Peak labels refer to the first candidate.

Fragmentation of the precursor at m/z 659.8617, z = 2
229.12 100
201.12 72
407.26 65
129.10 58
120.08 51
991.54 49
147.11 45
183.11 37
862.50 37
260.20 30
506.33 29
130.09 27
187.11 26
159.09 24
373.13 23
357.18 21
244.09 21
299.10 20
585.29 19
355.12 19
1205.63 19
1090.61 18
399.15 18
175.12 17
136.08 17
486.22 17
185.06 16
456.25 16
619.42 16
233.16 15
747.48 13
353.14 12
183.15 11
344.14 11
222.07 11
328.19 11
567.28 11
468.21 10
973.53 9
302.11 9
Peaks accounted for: 147.11 is y1+ | 260.20 is y2+ | 407.26 is y3+ | 506.33 is y4+ | 619.42 is y5+ | 747.48 is y6+ | 862.50 is y7+ | 991.54 is y8+ | 1090.61 is y9+ | 1205.63 is y10+ | 229.12 is b2+ | 328.19 is b3+ | 129.10 is y1-H2O+ | 130.09 is y1-NH3+ | 973.53 is y8-H2O+ | 201.12 is a2+ | 244.09 is DQ internal | 344.14 is DVE internal | 355.12 is EDQ-H2O internal | 357.18 is DQL internal | 373.13 is EDQ internal | 456.25 is DQLV internal | 486.22 is EDQL internal | 120.08 is imm(F)
Best match: LDVEDQLVFLK
Reliability: 99%
Competing matches: -
Chemical formula: C61H99N13O19
Precursor error: -6.9 ppm
From protein: TPR and ankyrin repeat-containing protein 1 (Trank1, Q8BV79)
Taxon: Mus musculus
Neutral mass: 1317.709 Da

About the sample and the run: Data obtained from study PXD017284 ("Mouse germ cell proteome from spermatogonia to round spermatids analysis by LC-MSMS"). The sample was obtained from Mus musculus. Sample details: material: male germ cells; fraction: fraction 2. Digestion protease: trypsin. Instrument: Q Exactive HF; fragmentation: HCD.